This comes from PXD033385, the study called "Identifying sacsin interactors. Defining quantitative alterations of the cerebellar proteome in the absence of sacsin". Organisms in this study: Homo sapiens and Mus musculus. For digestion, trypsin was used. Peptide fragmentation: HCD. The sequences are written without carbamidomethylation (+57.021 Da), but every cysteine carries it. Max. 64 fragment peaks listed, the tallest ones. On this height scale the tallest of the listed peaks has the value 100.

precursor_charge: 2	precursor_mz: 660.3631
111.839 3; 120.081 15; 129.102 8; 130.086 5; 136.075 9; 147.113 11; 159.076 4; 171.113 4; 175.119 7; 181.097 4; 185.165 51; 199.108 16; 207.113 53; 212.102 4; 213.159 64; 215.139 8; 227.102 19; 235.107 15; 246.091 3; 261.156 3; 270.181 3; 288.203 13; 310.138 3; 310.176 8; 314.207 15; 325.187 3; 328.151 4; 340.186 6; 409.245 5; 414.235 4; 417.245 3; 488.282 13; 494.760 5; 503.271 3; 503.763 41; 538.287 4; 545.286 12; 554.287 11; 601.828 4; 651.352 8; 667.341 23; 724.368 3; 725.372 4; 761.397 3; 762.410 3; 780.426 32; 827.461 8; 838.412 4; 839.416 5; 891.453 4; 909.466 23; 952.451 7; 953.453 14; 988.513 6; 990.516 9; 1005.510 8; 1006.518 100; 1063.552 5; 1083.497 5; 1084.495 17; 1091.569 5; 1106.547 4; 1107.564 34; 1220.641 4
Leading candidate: unknown
Observed mass: 1318.712 Da